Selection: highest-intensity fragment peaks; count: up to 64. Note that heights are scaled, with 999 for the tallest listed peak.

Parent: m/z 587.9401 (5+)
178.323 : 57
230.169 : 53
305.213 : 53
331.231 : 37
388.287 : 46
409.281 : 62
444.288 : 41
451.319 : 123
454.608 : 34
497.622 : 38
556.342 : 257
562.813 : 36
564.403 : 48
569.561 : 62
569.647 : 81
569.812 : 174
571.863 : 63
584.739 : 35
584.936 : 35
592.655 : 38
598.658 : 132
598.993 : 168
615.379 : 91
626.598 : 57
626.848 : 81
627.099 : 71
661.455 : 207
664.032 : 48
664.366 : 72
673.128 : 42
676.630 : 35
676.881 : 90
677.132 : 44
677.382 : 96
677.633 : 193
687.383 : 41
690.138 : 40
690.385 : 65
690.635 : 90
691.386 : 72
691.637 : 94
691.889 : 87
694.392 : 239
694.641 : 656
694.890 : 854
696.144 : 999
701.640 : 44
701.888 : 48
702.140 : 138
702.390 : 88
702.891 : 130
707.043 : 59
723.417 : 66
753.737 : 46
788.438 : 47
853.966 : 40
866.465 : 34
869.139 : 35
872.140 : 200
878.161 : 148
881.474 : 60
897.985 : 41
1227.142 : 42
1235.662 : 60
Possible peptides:
1) [+304.2071]-RPNK[+304.2071]QEESESPVERPLK[+304.2071]	0.99
Modified residues: a TMTpro tag on the N-terminus, a TMTpro tag on K4 and a TMTpro tag on K17 | Chemical formula: C109[13C]21H218N30[15N]6O39 | Backbone bonds with an ion: 9 of 16 | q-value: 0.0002 | Protein match: SRSF protein kinase 1 (SRPK1, Q96SB4) | Protein's organism: Homo sapiens | Order taken from the database: R1-E6, S8-E9, P11-V12
Assigned peaks:
451.319,y1
564.403,y2
661.455,y3
331.231,y3++
409.281,y4++
571.863,y7++
615.379,y8++
723.417,y10++
454.608,b6+++
497.622,b7+++
853.966,b9++
569.647,b9+++
598.658,b10+++
664.032,b12+++
707.043,b13+++
305.213,cleaved tag
598.993,b10+++ isotope
664.366,b12+++ isotope

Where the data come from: organism=Homo sapiens. Sample details: strain: SK-N-BE(2)C; material: cells; medium: DMEM with 10% fetal bovine serum; mixed conditions: Regorafenib vs DMSO vehicle, DHODH shRNA knockdown vs LacZ control; fraction: fraction 7. The protein sample was treated with trypsin for digestion. Acquired on Orbitrap Fusion Lumos with HCD.